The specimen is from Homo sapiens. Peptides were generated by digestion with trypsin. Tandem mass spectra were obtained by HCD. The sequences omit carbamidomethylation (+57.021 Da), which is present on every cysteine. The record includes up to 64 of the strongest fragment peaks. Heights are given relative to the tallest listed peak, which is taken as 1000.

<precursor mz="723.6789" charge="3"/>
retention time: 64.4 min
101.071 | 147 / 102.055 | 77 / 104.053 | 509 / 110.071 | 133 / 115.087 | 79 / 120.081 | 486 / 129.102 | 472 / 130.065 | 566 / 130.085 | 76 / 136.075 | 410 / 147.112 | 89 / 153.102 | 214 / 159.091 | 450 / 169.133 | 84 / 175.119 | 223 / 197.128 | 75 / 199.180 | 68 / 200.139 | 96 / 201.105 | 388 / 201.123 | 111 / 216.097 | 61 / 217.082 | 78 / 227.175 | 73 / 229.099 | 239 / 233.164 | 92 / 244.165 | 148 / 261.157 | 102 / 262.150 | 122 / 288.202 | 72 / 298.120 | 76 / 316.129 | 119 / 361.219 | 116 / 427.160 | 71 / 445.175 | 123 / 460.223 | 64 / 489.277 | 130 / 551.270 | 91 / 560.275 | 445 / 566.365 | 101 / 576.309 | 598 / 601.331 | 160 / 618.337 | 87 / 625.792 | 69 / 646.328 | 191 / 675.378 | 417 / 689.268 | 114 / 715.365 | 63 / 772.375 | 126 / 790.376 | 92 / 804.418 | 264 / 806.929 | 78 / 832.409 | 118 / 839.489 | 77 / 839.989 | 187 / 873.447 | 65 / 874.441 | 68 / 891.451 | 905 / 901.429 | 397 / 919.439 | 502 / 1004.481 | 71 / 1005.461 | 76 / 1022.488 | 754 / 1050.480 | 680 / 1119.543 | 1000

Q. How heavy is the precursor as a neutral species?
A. Result 2168.015 Da; calc: (m/z − 1.00728) × 3.

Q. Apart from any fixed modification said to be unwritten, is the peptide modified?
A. Negative.

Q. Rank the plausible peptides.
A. IRDNFWSMPMSEVSQVSR
ID confidence: 0.99

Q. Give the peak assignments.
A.
- 1119.543: y10
- 891.451: y8
- 1022.488: y9
- 1050.480: b8
- 576.309: y5
- 104.053: imm(M)
- 919.439: b7
- 120.081: imm(F)
- 159.091: imm(W)
- 560.275: y10^2
- 675.378: y6
- 901.429: b7-H2O
- 201.105: int MP-CO
- 804.418: y7
- 229.099: int MP
- 175.119: y1
- 646.328: b5
- 101.071: imm(Q)
- 489.277: y4
- 445.175: int PMSE
- 262.150: y2
- 316.129: int SMP
- 832.409: b6
- 361.219: y3
- 551.270: y10-H2O^2
- 618.337: a5
- 217.082: int SE
- 102.055: imm(E)
- 298.120: int SMP-H2O
- 1005.461: y9-NH3
- 1004.481: y9-H2O
- 625.792: y11^2
- 873.447: y8-H2O
- 460.223: b7^2
- 216.097: int SQ